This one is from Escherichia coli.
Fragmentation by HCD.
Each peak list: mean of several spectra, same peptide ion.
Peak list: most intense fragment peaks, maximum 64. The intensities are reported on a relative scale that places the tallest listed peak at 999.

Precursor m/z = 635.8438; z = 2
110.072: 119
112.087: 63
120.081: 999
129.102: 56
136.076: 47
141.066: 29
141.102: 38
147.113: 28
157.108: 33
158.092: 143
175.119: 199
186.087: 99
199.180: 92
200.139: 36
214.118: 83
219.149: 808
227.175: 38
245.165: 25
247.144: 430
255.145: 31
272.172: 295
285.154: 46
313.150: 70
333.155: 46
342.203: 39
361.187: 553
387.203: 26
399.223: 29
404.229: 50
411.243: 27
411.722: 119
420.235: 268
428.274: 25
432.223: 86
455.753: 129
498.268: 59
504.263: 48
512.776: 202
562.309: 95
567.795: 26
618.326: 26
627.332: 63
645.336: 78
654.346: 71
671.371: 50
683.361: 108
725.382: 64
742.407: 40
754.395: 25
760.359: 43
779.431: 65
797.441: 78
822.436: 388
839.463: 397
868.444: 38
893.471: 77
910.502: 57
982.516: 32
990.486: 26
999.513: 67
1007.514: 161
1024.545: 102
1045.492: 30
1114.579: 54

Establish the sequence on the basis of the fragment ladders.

For the precursor at m/z 635.8438 in charge state 2+, the neutral mass is 1269.673 Da.

y series | from C-terminus | start H2O + H+ (19.018):
y1 175.119: +156.101 = R
y2 272.172: +97.053 = P
y3 428.274: +156.102 = R
y5 671.371: +243.097 = a gap (could be D + Q, or E + N, or G + W, in either order)
y6 742.407: +71.036 = A
y7 839.463: +97.056 = P
y8 910.502: +71.039 = A
y9 1024.545: +114.043 = N
Last y ion to MH+: 246.14 = a gap (could be F + V, in either order)

From the N-terminus, the b series, with one proton (1.007) as its origin:
b2 247.144: +246.137 = a gap (could be F + V, in either order)
b3 361.187: +114.043 = N
b4 432.223: +71.036 = A
b? 999.513: +567.290 = a gap of unknown composition
Gap between the last b ion and the whole peptide (MH+, less water): 253.16 = a gap (could be P + R, in either order)

Reading, N- to C-terminus: <246.137>NAPA<243.097>RPR (unresolved stretches are given as masses).

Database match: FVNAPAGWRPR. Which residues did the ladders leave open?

246.137: FV, 246.137 by calculation
243.097: GW, 243.101 by calculation
Total: 1269.673 Da calculated, 1269.673 Da from the precursor.

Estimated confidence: confident, 99%
Assignments:
175.119 y1+
272.172 y2+
428.274 y3+
671.371 y5+
742.407 y6+
839.463 y7+
420.235 y7++
910.502 y8+
455.753 y8++
1024.545 y9+
512.776 y9++
562.309 y10++
247.144 b2+
361.187 b3+
432.223 b4+
999.513 b9+
157.108 y1-H2O+
158.092 y1-NH3+
255.145 y2-NH3+
411.243 y3-NH3+
654.346 y5-NH3+
725.382 y6-NH3+
822.436 y7-NH3+
411.722 y7-NH3++
893.471 y8-NH3+
1007.514 y9-NH3+
504.263 y9-NH3++
219.149 a2+
404.229 a4+
627.332 p-NH3++
186.087 internal NA
214.118 internal VN
285.154 internal VNA
112.087 immonium R-NH3
120.081 immonium F